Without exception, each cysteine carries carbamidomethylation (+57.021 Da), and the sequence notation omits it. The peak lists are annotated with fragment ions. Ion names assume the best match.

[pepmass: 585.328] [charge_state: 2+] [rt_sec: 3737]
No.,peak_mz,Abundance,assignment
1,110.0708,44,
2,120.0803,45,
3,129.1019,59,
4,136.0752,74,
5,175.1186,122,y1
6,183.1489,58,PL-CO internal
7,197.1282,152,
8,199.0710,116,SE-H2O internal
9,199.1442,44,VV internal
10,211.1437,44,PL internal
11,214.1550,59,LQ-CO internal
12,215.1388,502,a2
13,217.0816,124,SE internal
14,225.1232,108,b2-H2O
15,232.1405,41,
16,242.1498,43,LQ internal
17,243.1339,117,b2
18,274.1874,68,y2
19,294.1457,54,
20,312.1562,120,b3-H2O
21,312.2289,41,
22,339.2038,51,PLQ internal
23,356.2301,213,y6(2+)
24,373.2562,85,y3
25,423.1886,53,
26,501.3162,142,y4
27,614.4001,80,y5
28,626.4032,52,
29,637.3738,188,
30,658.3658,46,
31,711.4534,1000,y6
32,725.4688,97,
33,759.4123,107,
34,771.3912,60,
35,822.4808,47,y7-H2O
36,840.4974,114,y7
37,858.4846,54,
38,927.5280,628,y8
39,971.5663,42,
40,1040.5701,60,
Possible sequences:
  ELSEPLQVVR [confident]
Modified residues: none | Intensity explained: 75% | Backbone bonds with an ion: 8 of 9 | Protein match: Transmembrane prolyl 4-hydroxylase (P4HTM, Q9NXG6) | Residues: 309-318 | Protein's organism: Homo sapiens

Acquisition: Organism(s): Homo sapiens. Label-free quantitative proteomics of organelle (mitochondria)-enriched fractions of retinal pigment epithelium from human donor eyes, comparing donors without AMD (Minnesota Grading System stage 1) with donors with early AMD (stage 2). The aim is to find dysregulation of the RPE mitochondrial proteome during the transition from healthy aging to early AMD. Sample conditions: material: retinal pigment epithelium, organelle-enriched fraction; clinical group: early AMD (Minnesota Grading System stage 2). The protease here was trypsin. Acquisition instrument: Orbitrap Fusion Lumos.